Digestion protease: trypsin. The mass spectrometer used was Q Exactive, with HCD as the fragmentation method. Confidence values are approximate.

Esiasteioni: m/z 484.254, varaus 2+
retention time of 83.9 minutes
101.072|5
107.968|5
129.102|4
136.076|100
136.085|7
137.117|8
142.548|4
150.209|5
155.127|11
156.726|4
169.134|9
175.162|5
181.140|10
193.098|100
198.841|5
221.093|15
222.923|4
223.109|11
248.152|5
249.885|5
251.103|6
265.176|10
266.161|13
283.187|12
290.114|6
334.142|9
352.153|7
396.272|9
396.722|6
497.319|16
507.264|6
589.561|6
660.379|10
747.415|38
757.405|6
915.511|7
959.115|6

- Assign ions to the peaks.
  y1 155.127
y2 283.187
y3 396.272
y4 497.319
y5 660.379
y6 747.415
b2 221.093
y1-H2O 137.117
y2-H2O 265.176
y2-NH3 266.161
b3-H2O 290.114
a2 193.098
int(YS-CO) 223.109
int(YS) 251.103
int(SYT-H2O) 334.142
int(SYT) 352.153
imm Q 101.072
imm Y 136.076

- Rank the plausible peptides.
  GYSYTLQK[Label:13C(6)15N(2)]
How sure: near certain, 99%
Other contenders: nothing close

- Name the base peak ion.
  The peak at m/z 136.076 is imm Y: the immonium ion of tyrosine.

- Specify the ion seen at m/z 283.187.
  At m/z 283.187 the ion is y2, which denotes the last 2 residues (QK), charge 1+.

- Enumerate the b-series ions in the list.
  b2.